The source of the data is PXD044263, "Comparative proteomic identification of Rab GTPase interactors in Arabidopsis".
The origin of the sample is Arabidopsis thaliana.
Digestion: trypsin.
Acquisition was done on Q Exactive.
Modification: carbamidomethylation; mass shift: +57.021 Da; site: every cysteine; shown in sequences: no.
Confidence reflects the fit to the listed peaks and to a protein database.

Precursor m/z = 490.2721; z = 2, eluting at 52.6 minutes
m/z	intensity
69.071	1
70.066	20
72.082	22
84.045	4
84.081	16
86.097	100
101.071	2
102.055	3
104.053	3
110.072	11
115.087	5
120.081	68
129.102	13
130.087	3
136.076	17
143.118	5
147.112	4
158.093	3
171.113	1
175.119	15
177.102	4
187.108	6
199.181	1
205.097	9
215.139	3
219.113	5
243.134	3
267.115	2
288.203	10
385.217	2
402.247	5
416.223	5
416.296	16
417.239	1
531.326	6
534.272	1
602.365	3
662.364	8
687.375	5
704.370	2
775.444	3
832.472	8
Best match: FGLMDLRK (99%)
Modifications: none
Monoisotopic mass: 978.5321 Da
Precursor error: -2.5 ppm
Matched intensity: 63%
Bond coverage: 6 of 7
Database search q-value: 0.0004
Neutral mass: 978.530 Da
Order not shown by the fragments: L6-R7
Peak annotations:
84.081: immonium K-17
86.097: immonium L/I
104.053: immonium M
120.081: immonium F
129.102: y1-18
130.087: y1-17
143.118: int GL-28
147.112: y1
171.113: int GL
177.102: a2
205.097: b2
385.217: int DLR
416.296: y3
531.326: y4
662.364: y5
775.444: y6
832.472: y7